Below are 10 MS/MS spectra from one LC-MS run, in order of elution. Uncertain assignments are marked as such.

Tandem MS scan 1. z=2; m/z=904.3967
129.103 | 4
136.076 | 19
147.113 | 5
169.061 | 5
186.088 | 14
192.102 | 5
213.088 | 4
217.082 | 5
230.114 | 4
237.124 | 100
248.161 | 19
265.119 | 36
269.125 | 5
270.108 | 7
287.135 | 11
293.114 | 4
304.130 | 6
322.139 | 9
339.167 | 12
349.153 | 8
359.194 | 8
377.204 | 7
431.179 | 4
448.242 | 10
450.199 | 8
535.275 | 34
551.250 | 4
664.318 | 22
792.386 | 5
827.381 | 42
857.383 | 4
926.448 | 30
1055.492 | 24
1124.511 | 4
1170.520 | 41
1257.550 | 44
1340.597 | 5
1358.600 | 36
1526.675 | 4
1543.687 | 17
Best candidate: TYGQTSN[Deamidated]EVYESAETK - 0.99
Modifications: deamidation on N7; Chemical formula: C76H114N18O33; Calculated mass: 1806.7796 Da; Mass error: -0.4 ppm; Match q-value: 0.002; Order not fixed by the main ion series: T1-Y2
Ions assigned:
y1: 147.113
y2: 248.161
y3: 377.204
y4: 448.242
y5: 535.275
y6: 664.318
y7: 827.381
y8: 926.448
y9: 1055.492
y10: 1170.520
y11: 1257.550
y12: 1358.600
y14: 1543.687
b2: 265.119
b3: 322.139
b4: 450.199
b5: 551.250
y1-18: 129.103
y3-18: 359.194
y12-18: 1340.597
b3-18: 304.130
a2: 237.124
internal GQ: 186.088
internal ES: 217.082
internal QT: 230.114
internal GQT-18: 269.125
internal GQT: 287.135
internal YE: 293.114
internal YGQ: 349.153
internal SN[Deamidated]EV: 431.179
imm Y: 136.076

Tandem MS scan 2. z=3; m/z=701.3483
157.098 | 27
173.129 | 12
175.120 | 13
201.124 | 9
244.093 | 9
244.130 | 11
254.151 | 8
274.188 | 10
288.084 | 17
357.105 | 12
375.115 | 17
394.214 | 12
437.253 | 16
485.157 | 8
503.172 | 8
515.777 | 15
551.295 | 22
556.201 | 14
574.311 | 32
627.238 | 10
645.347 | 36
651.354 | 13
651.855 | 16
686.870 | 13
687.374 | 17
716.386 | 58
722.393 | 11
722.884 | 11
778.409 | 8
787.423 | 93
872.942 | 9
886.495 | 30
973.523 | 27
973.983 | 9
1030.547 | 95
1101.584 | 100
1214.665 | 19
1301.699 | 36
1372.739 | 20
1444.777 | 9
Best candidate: GVSN[Deamidated]GDQAASIAGSVAAAHYVR - 0.90; or GVSNGDQ[Deamidated]AASIAGSVAAAHYVR - 0.10
The doubt is over which residue is modified.
Modifications: deamidation on N4; Chemical formula: C88H140N28O32; Calculated mass: 2101.0188 Da; Mass error: +2.0 ppm; Order not fixed by the main ion series: G1-V2, N4-Q7
Ions assigned, assuming the first:
y1: 175.120
y2: 274.188
y3: 437.253
y4: 574.311
y5: 645.347
y6: 716.386
y7: 787.423
y7(2+): 394.214
y8: 886.495
y9: 973.523
y10: 1030.547
y10(2+): 515.777
y11: 1101.584
y11(2+): 551.295
y12: 1214.665
y13: 1301.699
y13(2+): 651.354
y14: 1372.739
y14(2+): 686.870
y15(2+): 722.393
b2: 157.098
b3: 244.130
internal SI-28: 173.129
internal SI: 201.124
internal DQ: 244.093
internal N[Deamidated]GD: 288.084
internal SN[Deamidated]GD: 375.115
y13(2+) isotope: 651.855
y14(2+) isotope: 687.374

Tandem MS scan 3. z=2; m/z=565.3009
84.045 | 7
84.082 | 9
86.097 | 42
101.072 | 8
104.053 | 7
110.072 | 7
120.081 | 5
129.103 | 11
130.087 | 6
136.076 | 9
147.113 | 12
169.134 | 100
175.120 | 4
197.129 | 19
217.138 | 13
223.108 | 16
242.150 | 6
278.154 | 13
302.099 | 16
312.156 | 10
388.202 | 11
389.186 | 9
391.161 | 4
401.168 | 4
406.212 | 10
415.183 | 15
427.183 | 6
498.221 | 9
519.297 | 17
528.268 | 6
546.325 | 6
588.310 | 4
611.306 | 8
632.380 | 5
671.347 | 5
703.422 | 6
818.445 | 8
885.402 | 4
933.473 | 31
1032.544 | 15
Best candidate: PVDDAILQMK - 0.99
Modifications: none; Chemical formula: C49H84N12O16S; Calculated mass: 1128.5849 Da; Mass error: +2.1 ppm; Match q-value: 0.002; Order not fixed by the main ion series: none
Ions assigned:
y1: 147.113
y2: 278.154
y3: 406.212
y4: 519.297
y5: 632.380
y6: 703.422
y7: 818.445
y8: 933.473
y9: 1032.544
b2: 197.129
b3: 312.156
b4: 427.183
b5: 498.221
b6: 611.306
y1-18: 129.103
y1-17: 130.087
y3-18: 388.202
y3-17: 389.186
a2: 169.134
internal LQ: 242.150
internal DDA: 302.099
internal VDDA: 401.168
internal DDAI: 415.183
imm Q-17: 84.045
imm K-17: 84.082
imm L/I: 86.097
imm Q: 101.072
imm M: 104.053

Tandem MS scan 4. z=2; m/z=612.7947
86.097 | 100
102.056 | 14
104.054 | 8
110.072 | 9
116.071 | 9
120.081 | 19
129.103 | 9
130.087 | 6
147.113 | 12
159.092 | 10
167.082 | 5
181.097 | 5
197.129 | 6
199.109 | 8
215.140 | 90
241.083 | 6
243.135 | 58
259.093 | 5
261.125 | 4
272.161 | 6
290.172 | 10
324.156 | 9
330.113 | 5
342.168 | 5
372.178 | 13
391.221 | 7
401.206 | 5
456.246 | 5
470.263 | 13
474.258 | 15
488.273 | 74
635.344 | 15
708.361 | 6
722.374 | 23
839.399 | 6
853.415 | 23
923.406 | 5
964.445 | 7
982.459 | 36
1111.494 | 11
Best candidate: LEEMSFPTE[Methyl]K - 0.90
Modifications: methylation on E9; Chemical formula: C54H85N11O19S; Calculated mass: 1223.5744 Da; Mass error: +0.4 ppm; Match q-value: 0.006; Order not fixed by the main ion series: none
Ions assigned:
y1: 147.113
y2: 290.172
y3: 391.221
y4: 488.273
y5: 635.344
y6: 722.374
y7: 853.415
y8: 982.459
y9: 1111.494
b2: 243.135
b3: 372.178
y1-18: 129.103
y1-17: 130.087
y2-18: 272.161
y4-18: 470.263
y8-18: 964.445
a2: 215.140
internal PT-18: 181.097
internal PT: 199.109
internal EE-18: 241.083
internal EE: 259.093
internal PTE[Methyl]-18: 324.156
internal PTE[Methyl]: 342.168
imm L/I: 86.097
imm E: 102.056
imm M: 104.054
imm F: 120.081

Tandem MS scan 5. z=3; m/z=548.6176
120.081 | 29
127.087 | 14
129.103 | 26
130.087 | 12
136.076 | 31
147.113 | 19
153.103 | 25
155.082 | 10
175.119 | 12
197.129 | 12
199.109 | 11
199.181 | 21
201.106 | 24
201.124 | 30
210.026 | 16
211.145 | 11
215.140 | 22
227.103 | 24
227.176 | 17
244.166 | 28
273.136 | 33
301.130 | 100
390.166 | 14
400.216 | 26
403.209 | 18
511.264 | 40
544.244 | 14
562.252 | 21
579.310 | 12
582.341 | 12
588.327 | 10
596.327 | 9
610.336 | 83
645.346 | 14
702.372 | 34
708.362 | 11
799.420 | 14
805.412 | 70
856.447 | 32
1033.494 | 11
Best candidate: HYPIVPMPEYTAPK via the M+1 peak - 0.99
Modifications: none; Chemical formula: C78H115N17O20S; Calculated mass: 1641.8225 Da; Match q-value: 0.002; Order not fixed by the main ion series: H1-Y2, P3-I4, P6-M7, Y10-A12
Ions assigned:
y1: 147.113
y2: 244.166
y5: 579.310
y6: 708.362
y7: 805.412
y7(2+): 403.209
y9: 1033.494
b2: 301.130
b4: 511.264
b5: 610.336
y1-18: 129.103
y1-17: 130.087
a2: 273.136
a5: 582.341
internal VP: 197.129
internal PE-28: 199.109
internal PI: 211.145
internal PE: 227.103
internal PEY: 390.166
internal PEYTA: 562.252
imm Y: 136.076

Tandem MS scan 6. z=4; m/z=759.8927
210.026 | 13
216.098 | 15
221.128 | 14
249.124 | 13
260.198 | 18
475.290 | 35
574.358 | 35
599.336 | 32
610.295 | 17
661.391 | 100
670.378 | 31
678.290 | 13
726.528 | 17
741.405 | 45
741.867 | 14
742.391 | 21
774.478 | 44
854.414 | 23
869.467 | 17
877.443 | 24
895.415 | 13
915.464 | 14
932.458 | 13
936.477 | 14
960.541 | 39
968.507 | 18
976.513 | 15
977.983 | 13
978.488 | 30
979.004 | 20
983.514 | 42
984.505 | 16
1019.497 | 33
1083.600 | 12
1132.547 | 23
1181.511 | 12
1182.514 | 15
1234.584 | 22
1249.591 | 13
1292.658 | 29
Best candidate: KEIEVAAQNVYDKPN[Deamidated]GAFTGEISVSQLK - 0.85
Modifications: deamidation on N15; Chemical formula: C134H214N34O46; Calculated mass: 3035.5451 Da; Mass error: -1.1 ppm; Order not fixed by the main ion series: K1-V5, Y11-T19, G20-E21, S25-Q26, L27-K28
Ions assigned:
y2: 260.198
y4: 475.290
y5: 574.358
y6: 661.391
y7: 774.478
y9: 960.541
y18(2+): 977.983
b5: 599.336
b6: 670.378
b7: 741.405
b8: 869.467
b9: 983.514
internal SQ: 216.098
internal FT-28: 221.128
internal FT: 249.124
y18(2+) isotope: 978.488

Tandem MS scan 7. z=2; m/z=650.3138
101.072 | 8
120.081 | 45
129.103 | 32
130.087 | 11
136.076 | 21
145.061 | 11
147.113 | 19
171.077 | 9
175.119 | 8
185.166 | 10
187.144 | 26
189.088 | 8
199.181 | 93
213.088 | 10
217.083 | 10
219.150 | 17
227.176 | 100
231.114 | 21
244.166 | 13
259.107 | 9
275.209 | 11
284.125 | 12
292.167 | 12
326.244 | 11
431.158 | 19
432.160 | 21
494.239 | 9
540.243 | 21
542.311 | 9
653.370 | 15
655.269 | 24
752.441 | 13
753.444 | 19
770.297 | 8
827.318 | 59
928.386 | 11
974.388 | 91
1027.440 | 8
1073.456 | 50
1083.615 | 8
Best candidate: LLVFGDDYS[Formyl]SR - 0.45; or LLVFGDDYSS[Formyl]R - 0.45
The doubt is over which residue is modified.
Ions assigned, assuming the first:
y1: 175.119
y4: 540.243
y5: 655.269
y6: 770.297
y7: 827.318
y8: 974.388
y9: 1073.456
b2: 227.176
b3: 326.244
a2: 199.181
imm F: 120.081
imm Y: 136.076

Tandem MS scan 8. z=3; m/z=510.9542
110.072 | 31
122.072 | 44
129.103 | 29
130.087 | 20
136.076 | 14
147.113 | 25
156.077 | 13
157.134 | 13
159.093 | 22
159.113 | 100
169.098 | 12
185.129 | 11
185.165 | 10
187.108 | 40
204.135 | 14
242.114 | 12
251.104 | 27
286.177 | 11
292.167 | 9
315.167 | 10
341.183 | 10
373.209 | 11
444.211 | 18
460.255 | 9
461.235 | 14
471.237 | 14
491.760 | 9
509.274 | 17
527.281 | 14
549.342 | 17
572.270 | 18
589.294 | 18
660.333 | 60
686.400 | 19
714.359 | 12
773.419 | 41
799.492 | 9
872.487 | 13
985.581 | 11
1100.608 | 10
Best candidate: SVVSTALVIAQQEGK via the M+1 peak - 0.90
Modifications: none; Chemical formula: C66H116N18O23; Calculated mass: 1528.8461 Da; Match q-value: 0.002; Order not fixed by the main ion series: S1-V2, T5-L7, Q12-E13
Ions assigned:
y1: 147.113
y2: 204.135
y4: 461.235
y5: 589.294
y6: 660.333
y7: 773.419
y8: 872.487
b2: 187.108
b3: 286.177
b4: 373.209
y1-18: 129.103
y1-17: 130.087
y3-18: 315.167
y4-17: 444.211
y5-17: 572.270
b2-18: 169.098
b6-18: 527.281
a2: 159.113
internal AL-28: 157.134
internal AL: 185.129

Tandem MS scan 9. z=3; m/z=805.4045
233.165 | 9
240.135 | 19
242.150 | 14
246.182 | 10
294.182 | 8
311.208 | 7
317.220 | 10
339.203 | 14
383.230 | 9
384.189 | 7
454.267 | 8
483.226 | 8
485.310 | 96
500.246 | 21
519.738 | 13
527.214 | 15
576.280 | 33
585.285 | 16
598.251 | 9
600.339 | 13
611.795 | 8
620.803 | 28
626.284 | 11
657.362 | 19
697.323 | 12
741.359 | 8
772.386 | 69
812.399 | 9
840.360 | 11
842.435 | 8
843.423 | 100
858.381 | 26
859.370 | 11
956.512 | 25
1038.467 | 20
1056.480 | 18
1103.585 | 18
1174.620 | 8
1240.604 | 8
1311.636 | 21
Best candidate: IQGSNPC[Carbamidomethyl]TPTLAAFLAN[Deamidated]GDPAAVK - 0.99
Modifications: carbamidomethylation on C7 and deamidation on N17; Chemical formula: C105H168N28O35S; Calculated mass: 2413.1948 Da; Mass error: -1.3 ppm; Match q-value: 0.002; Order not fixed by the main ion series: I1-Q2, G3-N5, P6-T8, P9-T10, L11-A12, P20-A21, V23-K24
Ions assigned:
y2: 246.182
y3: 317.220
y5: 485.310
y6: 600.339
y7: 657.362
y8: 772.386
y9: 843.423
y10: 956.512
y11: 1103.585
y12: 1174.620
b2: 242.150
b5: 500.246
b8: 858.381
b10: 1056.480
b12: 1240.604
b13: 1311.636
b5-17: 483.226
b8-18: 840.360
b10-18: 1038.467
internal PAA: 240.135
internal PAAV: 339.203
internal PTLA: 383.230
internal PTLAA: 454.267

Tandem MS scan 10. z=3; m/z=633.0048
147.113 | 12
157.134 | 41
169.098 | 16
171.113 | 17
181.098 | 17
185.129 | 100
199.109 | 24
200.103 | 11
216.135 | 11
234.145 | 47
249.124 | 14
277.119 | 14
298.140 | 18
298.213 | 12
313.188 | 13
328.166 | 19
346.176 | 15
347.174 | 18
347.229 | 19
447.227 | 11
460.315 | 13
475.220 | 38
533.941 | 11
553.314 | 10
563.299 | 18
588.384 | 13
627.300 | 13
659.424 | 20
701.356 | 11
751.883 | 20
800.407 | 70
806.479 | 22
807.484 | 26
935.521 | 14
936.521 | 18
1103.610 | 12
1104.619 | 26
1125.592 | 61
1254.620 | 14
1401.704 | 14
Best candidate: IALPTFEPAEFAQLISK with a sodium ion in place of a proton (+21.982 Da); the site is not settled - 0.90
Ions assigned:
y1: 147.113
y2: 234.145
y3: 347.229
y4: 460.315
y7: 806.479
y10: 1125.592
y10(2+): 563.299
y12: 1401.704
y12(2+): 701.356
y13(2+): 751.883
y14(2+): 800.407
y14(3+): 533.941
b2: 185.129
b3: 298.213
y2-18: 216.135
a2: 157.134
internal PA: 169.098
internal PT-28: 171.113
internal PT-18: 181.098
internal PT: 199.109
internal AQ: 200.103
internal TF: 249.124
internal FE: 277.119
internal EPA: 298.140
internal AQL: 313.188
internal PTF-18: 328.166
internal PTF: 346.176
internal FAQ: 347.174
internal PTFE: 475.220

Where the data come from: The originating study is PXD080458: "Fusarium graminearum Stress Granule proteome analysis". The analysed material came from Fusarium graminearum. Recorded for this sample: extract: stress granule-enriched fraction. Proteolytic enzyme: trypsin. Run on Q Exactive.